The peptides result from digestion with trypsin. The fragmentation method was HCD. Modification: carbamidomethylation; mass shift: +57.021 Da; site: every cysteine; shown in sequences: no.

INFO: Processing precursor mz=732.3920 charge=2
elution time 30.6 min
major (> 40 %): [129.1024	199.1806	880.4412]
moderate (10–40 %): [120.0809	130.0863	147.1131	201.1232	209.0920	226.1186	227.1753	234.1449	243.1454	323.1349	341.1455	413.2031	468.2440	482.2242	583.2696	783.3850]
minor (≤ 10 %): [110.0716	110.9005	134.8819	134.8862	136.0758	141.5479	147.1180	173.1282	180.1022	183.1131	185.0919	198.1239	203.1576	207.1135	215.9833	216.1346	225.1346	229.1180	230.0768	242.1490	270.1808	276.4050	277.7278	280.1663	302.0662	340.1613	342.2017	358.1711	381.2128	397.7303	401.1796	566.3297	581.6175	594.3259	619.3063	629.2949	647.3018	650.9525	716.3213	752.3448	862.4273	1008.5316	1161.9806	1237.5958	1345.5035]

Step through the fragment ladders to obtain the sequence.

The precursor, m/z 732.3920 with charge state 2+, has neutral mass 1462.769 Da.

y series read C-terminus first; origin at water plus a proton (19.018):
y1 147.1131: +128.0953 = K
y2 234.1449: +87.0318 = S
y3 381.2128: +147.0679 = F
y4 468.2440: +87.0312 = S
y5 583.2696: +115.0256 = D
y7 783.3850: +200.1154 = maybe L/I + S, or T + V; order not shown
y8 880.4412: +97.0562 = P
y9 1008.5316: +128.0904 = K
y11 1237.5958: +229.0642 = maybe D + N; order not shown
What remains between the final y ion and the whole peptide (MH+)? 226.18 = a mass that would fit L/I + L/I

b ions, from the N-terminus, starting at a proton (1.007):
b2 227.1753: +226.1680 = a mass that would fit L/I + L/I
b3 342.2017: +115.0264 = D

Between the cleavages of b 342.2017 and y 1008.5316, by the precursor mass: 114.05 = N

Sequence with mass gaps: [gap 226.1680]DNKP[gap 200.1154]DSFSK.

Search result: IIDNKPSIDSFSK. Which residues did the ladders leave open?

The gap of 226.1680 is II, calculated 226.168.
The gap of 200.1154 is SI, calculated 200.116.
The whole peptide comes to 1462.767 Da, against 1462.769 measured.

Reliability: 0.99
Ion assignments: 120.0809 immonium F, 129.1024 y1-H2O, 130.0863 y1-NH3, 147.1131 y1, 173.1282 SI-CO internal, 183.1131 SI-H2O internal, 185.0919 PS internal, 199.1806 a2, 201.1232 SI internal, 216.1346 y2-H2O, 227.1753 b2, 229.1180 ID internal, 230.0768 DN internal, 234.1449 y2, 243.1454 NK internal, 342.2017 b3, 358.1711 DNK internal, 381.2128 y3, 413.2031 PSID internal, 468.2440 y4, 566.3297 b5-H2O, 583.2696 y5, 619.3063 y11++, 647.3018 PSIDSF internal, 783.3850 y7, 862.4273 y8-H2O, 880.4412 y8, 1008.5316 y9, 1237.5958 y11